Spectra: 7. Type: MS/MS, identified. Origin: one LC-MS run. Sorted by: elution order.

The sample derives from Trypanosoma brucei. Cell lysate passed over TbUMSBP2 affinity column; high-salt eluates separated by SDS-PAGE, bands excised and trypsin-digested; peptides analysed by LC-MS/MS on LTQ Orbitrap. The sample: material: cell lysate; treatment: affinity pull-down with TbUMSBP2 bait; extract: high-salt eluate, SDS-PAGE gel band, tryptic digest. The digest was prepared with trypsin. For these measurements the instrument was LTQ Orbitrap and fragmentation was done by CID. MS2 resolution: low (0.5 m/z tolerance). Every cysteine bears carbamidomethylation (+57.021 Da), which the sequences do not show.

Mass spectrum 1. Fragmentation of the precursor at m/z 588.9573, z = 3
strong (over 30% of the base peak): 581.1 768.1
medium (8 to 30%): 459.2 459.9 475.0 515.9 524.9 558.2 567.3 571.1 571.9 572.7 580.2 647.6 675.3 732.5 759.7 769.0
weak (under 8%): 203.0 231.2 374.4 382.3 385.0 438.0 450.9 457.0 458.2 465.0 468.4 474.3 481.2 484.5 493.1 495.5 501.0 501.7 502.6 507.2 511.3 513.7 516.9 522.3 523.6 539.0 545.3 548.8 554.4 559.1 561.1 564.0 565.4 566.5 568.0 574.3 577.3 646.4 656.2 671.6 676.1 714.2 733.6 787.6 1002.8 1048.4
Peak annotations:
| m/z | ion |
|---|---|
| 511.3 | y9++ |
| 732.5 | y14++ |
| 768.1 | y15++ |
| 231.2 | b2 |
| 203.0 | a2 |
| 675.3 | b14++ or y13++ |
Putative peptide: TEANGGDVAYKGEGQLR, 90%
Monoisotopic mass: 1763.8438 Da | Share of listed intensity explained: 27% | Bond coverage: 3 of 16 | Measured neutral mass: 1763.850 Da

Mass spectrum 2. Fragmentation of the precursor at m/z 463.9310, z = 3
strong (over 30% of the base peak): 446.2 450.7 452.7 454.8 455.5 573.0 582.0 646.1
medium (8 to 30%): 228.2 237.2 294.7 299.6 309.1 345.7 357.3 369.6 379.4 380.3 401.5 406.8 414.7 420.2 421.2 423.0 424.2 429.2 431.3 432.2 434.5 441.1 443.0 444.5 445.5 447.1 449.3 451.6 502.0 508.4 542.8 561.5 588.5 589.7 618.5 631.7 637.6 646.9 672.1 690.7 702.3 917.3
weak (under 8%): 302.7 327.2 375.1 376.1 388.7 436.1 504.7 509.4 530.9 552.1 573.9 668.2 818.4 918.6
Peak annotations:
| m/z | ion |
|---|---|
| 237.2 | y4++ |
| 588.5 | y5 |
| 302.7 | y8+++ |
| 582.0 | y10++ |
| 646.1 | y11++ |
| 228.2 | b2 |
| 357.3 | b3 |
| 917.3 | b8 |
| 573.0 | y10-H2O++ |
Putative peptide: VKEQFGLDPTKK, 99%
Monoisotopic mass: 1388.7664 Da | Share of listed intensity explained: 29% | Bond coverage: 6 of 11 | Measured neutral mass: 1388.771 Da

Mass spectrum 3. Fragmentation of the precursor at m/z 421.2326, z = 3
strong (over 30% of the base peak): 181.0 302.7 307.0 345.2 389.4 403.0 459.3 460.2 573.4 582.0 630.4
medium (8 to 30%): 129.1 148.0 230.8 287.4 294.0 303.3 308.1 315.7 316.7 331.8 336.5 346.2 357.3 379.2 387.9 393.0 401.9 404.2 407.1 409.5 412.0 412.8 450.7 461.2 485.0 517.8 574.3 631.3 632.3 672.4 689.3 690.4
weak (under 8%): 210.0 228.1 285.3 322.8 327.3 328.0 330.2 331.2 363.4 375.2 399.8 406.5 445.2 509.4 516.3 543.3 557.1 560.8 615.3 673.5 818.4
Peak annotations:
| m/z | ion |
|---|---|
| 345.2 | y3 |
| 460.2 | y4 |
| 230.8 | y4++ |
| 573.4 | y5 |
| 287.4 | y5++ |
| 630.4 | y6 |
| 315.7 | y6++ |
| 389.4 | y7++ |
| 517.8 | y9++ |
| 582.0 | y10++ |
| 228.1 | b2 |
| 357.3 | b3 |
| 316.7 | b5++ |
| 689.3 | b6 |
| 401.9 | b7++ |
| 459.3 | b8++ |
| 129.1 | y1-H2O |
| 327.3 | y3-H2O |
| 672.4 | b6-NH3 |
| 461.2 | y4 iso1 |
| 574.3 | y5 iso1 |
| 631.3 | y6 iso1 |
Putative peptide: VKEQFGLDPTK, 99%
Monoisotopic mass: 1260.6714 Da | Share of listed intensity explained: 55% | Bond coverage: 8 of 10 | Measured neutral mass: 1260.676 Da

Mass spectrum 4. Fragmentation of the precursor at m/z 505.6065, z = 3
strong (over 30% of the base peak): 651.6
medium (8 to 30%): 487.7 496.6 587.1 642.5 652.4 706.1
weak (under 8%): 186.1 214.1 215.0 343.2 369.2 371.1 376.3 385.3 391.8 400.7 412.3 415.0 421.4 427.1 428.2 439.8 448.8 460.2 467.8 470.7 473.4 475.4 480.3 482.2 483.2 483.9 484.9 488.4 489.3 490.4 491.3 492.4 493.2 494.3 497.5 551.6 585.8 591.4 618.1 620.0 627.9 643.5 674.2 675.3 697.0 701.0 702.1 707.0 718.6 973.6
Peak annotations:
| m/z | ion |
|---|---|
| 551.6 | y10++ |
| 587.1 | y11++ |
| 651.6 | y12++ |
| 467.8 | y13+++ |
| 214.1 | b2 |
| 642.5 | y12-H2O++ |
| 186.1 | a2 |
Putative peptide: NVEAM[Oxidation]LPSPGSIKR, 90%
Monoisotopic mass: 1513.7923 Da | Share of listed intensity explained: 51% | Bond coverage: 4 of 13 | Measured neutral mass: 1513.798 Da

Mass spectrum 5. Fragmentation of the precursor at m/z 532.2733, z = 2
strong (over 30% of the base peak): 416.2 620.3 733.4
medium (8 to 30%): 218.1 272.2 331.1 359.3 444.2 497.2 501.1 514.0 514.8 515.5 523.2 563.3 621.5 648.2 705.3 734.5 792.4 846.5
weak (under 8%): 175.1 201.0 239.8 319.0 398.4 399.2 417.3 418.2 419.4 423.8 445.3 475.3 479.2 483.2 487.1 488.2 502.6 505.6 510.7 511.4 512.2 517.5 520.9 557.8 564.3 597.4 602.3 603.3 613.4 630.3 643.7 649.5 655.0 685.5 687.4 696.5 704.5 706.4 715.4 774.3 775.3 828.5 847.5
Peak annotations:
| m/z | ion |
|---|---|
| 175.1 | y1 |
| 272.2 | y2 |
| 359.3 | y3 |
| 416.2 | y4 |
| 563.3 | y5 |
| 620.3 | y6 |
| 733.4 | y7 |
| 846.5 | y8 |
| 423.8 | y8++ |
| 218.1 | b2 |
| 331.1 | b3 |
| 444.2 | b4 |
| 648.2 | b6 |
| 705.3 | b7 |
| 792.4 | b8 |
| 602.3 | y6-H2O |
| 715.4 | y7-H2O |
| 828.5 | y8-H2O |
| 483.2 | b5-H2O |
| 630.3 | b6-H2O |
| 687.4 | b7-H2O |
| 774.3 | b8-H2O |
| 523.2 | p-H2O++ |
| 417.3 | y4 iso1 |
| 445.3 | b4 iso1 |
| 564.3 | y5 iso1 |
| 621.5 | y6 iso1 |
| 706.4 | b7 iso1 |
| 734.5 | y7 iso1 |
| 775.3 | b8-H2O iso1 |
| 847.5 | y8 iso1 |
Putative peptide: GCLIGFGSPR, 99%
Monoisotopic mass: 1062.5280 Da | Share of listed intensity explained: 74% | Bond coverage: 8 of 9 | Measured neutral mass: 1062.532 Da

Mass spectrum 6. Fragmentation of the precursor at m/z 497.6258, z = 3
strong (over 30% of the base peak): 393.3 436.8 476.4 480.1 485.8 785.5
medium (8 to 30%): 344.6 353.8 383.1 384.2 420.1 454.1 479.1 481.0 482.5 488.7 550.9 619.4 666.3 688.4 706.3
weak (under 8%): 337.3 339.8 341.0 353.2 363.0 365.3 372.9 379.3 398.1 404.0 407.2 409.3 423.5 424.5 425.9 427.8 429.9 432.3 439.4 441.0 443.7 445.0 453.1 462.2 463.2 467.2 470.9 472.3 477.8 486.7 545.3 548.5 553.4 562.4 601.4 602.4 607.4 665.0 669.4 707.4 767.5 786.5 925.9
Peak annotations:
| m/z | ion |
|---|---|
| 601.4 | y5 |
| 688.4 | y6 |
| 785.5 | y7 |
| 393.3 | y7++ |
| 436.8 | y8++ |
| 472.3 | y9++ |
| 619.4 | b6 |
| 706.3 | b7 |
| 353.8 | b7++ |
| 384.2 | y7-H2O++ |
| 550.9 | b11-H2O++ |
| 344.6 | b7-H2O++ or y6++ |
| 707.4 | b7 iso1 |
| 786.5 | y7 iso1 |
Putative peptide: HLVPTASPSIDILK, 99%
Monoisotopic mass: 1489.8504 Da | Share of listed intensity explained: 37% | Bond coverage: 5 of 13 | Measured neutral mass: 1489.856 Da

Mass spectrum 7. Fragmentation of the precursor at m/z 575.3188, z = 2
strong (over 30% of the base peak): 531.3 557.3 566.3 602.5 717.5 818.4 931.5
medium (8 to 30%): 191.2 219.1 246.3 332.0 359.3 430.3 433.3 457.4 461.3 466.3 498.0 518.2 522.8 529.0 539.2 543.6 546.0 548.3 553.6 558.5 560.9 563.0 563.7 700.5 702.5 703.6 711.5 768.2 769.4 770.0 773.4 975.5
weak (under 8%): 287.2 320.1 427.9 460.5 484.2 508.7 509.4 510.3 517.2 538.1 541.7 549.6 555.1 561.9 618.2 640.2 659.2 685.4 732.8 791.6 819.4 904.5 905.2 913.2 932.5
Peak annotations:
| m/z | ion |
|---|---|
| 246.3 | y2 |
| 359.3 | y3 |
| 430.3 | y4 |
| 531.3 | y5 |
| 602.5 | y6 |
| 717.5 | y7 |
| 818.4 | y8 |
| 931.5 | y9 |
| 466.3 | y9++ |
| 219.1 | b2 |
| 433.3 | b4 |
| 548.3 | b5 |
| 904.5 | b9 |
| 975.5 | b10 |
| 773.4 | b8-H2O |
| 191.2 | a2 |
| 566.3 | p-H2O++ |
| 819.4 | y8 iso1 |
| 932.5 | y9 iso1 |
Putative peptide: FALTDATALAR, 99%
Monoisotopic mass: 1148.6190 Da | Share of listed intensity explained: 53% | Bond coverage: 9 of 10 | Measured neutral mass: 1148.623 Da